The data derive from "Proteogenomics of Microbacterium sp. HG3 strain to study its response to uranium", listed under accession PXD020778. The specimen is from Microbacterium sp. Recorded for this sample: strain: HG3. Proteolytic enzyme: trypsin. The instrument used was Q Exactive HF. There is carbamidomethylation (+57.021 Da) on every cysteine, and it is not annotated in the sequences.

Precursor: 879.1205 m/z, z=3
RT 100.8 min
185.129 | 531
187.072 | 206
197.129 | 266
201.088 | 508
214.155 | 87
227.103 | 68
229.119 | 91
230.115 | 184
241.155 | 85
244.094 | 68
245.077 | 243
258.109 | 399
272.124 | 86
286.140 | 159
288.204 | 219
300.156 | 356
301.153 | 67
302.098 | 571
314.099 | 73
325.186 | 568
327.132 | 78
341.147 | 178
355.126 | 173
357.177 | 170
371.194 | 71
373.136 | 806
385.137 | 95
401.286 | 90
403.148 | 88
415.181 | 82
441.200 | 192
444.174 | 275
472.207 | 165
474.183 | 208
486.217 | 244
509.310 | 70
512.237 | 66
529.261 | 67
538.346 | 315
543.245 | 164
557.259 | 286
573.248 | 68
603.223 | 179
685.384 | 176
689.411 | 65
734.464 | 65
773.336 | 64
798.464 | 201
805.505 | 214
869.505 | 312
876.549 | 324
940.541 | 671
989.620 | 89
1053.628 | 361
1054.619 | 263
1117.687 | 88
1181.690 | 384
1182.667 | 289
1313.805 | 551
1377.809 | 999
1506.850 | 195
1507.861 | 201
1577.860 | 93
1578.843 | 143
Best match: ALDGEAVDESAAEPVQLAALM(ox)HLLR
Match probability: 80%
Also possible: ALDGEAVEESAGEPVQLAALM(ox)HLLR, 20%
More than one sequence is compatible with the scan.
Neutral mass: 2634.340 Da
Explained peaks, assuming the first: 185.129 (b2) | 230.115 (internal SAA) | 258.109 (internal GEA) | 272.124 (internal AAE) | 286.140 (internal LDG) | 288.204 (y2) | 300.156 (b3) | 302.098 (internal DGE) | 325.186 (internal PVQ) | 357.177 (b4) | 373.136 (internal DGEA) | 401.286 (y3) | 403.148 (internal DESA) | 415.181 (internal LDGE) | 486.217 (b5) | 509.310 (internal PVQLA) | 529.261 (a6) | 538.346 (y4) | 557.259 (b6) | 685.384 (y5) | 689.411 (y12++) | 734.464 (y6-CH4SO) | 798.464 (y6) | 805.505 (y7-CH4SO) | 869.505 (y7) | 876.549 (y8-CH4SO) | 940.541 (y8) | 1053.628 (y9) | 1117.687 (y10-CH4SO) | 1181.690 (y10) | 1313.805 (y12-CH4SO) | 1377.809 (y12) | 1506.850 (y13) | 1507.861 (y13 iso1)